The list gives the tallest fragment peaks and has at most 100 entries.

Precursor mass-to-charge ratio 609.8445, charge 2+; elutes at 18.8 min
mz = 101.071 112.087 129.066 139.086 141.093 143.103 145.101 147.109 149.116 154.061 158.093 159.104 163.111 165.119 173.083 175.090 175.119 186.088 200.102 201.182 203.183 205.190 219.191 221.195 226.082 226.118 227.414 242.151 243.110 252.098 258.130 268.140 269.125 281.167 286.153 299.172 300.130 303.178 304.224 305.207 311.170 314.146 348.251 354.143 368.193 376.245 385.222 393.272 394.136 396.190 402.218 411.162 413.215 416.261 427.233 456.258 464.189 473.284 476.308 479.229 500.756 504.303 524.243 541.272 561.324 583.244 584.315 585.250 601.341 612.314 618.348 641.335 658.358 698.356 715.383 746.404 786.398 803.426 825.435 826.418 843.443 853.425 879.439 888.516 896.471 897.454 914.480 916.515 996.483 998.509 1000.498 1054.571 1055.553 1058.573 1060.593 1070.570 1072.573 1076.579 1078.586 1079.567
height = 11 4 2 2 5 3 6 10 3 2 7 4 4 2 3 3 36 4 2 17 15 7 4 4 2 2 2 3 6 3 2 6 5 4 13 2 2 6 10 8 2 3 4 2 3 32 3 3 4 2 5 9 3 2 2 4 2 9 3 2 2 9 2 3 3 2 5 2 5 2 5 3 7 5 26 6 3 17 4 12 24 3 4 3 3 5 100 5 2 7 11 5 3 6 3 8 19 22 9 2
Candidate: (+304.21)-AQGGQGLQR - almost certain
Modified residues: an iTRAQ 8-plex tag on the N-terminus | Molecular formula: C43[13C]7H87N18[15N]O16 | Precursor error: -3.2 ppm | Share of listed intensity explained: 40% | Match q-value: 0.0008 | Precursor neutral mass: 1217.674 Da | Residues whose order the peaks leave open: none
Matched peaks: [(101.071, "immonium Q"), (112.087, "immonium R-NH3"), (158.093, "y1-NH3"), (175.119, "y1"), (243.110, "QGG internal"), (286.153, "y2-NH3"), (299.172, "QGL internal"), (300.130, "GGQG internal"), (303.178, "y2"), (348.251, "a1"), (376.245, "b1"), (416.261, "y3"), (456.258, "y4-NH3"), (473.284, "y4"), (476.308, "a2"), (504.303, "b2"), (561.324, "b3"), (584.315, "y5-NH3"), (601.341, "y5"), (618.348, "b4"), (641.335, "y6-NH3"), (658.358, "y6"), (698.356, "y7-NH3"), (715.383, "y7"), (746.404, "b5"), (786.398, "b6-NH3"), (803.426, "b6"), (826.418, "y8-NH3"), (843.443, "y8"), (888.516, "a7"), (916.515, "b7")]

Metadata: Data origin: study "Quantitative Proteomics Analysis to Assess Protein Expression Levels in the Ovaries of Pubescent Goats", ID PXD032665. Organism: Capra hircus. Sample conditions: strain: Anhui white goat; material: ovary; itraq mix: prepubertal and pubertal ovaries. The digest was prepared with trypsin. Note that the instrument was Q Exactive HF.